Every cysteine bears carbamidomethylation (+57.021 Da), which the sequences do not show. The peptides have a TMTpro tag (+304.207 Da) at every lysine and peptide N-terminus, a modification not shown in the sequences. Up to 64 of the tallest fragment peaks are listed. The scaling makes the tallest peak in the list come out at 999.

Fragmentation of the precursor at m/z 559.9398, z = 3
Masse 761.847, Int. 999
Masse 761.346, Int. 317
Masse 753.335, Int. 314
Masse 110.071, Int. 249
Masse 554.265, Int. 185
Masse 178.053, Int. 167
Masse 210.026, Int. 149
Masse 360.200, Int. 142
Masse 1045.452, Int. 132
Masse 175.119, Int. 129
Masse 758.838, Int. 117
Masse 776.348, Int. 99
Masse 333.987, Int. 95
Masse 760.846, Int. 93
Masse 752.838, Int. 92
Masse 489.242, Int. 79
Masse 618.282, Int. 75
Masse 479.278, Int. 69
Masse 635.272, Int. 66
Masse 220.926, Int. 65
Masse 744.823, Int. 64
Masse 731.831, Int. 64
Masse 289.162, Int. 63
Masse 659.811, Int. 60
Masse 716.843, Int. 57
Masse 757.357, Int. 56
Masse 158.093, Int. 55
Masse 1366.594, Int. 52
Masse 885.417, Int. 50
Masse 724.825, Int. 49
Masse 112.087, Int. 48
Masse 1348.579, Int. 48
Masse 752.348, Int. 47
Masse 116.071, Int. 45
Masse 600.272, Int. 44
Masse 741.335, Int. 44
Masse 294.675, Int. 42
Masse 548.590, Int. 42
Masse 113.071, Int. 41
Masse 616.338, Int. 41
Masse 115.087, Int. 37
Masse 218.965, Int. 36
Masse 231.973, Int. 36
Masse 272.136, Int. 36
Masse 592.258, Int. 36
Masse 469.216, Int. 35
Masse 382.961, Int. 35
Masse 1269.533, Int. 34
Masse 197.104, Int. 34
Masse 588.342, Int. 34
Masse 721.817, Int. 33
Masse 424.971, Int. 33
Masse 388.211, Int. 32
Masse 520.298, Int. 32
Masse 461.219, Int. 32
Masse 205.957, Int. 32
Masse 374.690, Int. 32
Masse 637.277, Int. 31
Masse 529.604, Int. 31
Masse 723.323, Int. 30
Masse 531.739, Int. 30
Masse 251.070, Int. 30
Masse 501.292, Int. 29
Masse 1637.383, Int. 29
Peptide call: SSHCQREEAGGR, probability 0.99
PTMs: only the fixed ones | Monoisotopic mass: 1676.7974 Da | Backbone bonds with an ion: 7 of 11 | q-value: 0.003 | From protein: Insulin receptor (Insr, P15208) | Position in protein: 1322-1333 | Taxon: Mus musculus | Residues whose order the peaks leave open: S1-S2, C4-R6
Ions assigned: y1 = 175.12; y3 = 289.16; y4 = 360.20; y5 = 489.24; y6 = 618.28; y9^2+ = 531.74; y10^2+ = 600.27; b2 = 479.28; b3 = 616.34; b8^2+ = 659.81; b11^2+ = 752.35; y1-NH3 = 158.09; y3-NH3 = 272.14; y7-NH3 = 757.36; y8-NH3 = 885.42; y9-NH3 = 1045.45; y11-NH3 = 1269.53; y11-NH3^2+ = 635.27; a3 = 588.34; prec-NH3^3+ = 554.27; imm(H) = 110.07; imm(R-NH3) = 112.09

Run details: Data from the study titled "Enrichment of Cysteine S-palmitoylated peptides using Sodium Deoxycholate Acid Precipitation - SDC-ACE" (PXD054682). Species in the dataset: Acyrthosiphon pisum and Mus musculus. Experimental condition: material: tissue membrane protein fraction (pooled TMT mix of six tissues); tmt channels: kidney, heart, brain, liver, brown adipose tissue, white adipose tissue (2 replicates each), tissue mixture; extract: SDC-ACE enriched de-palmitoylated peptides; method: TMTpro labelling, high pH RP fractionation, Orbitrap Exploris 480, HCD; fraction: high pH fraction 04. Digestion enzyme: trypsin. MS/MS fragmentation: HCD.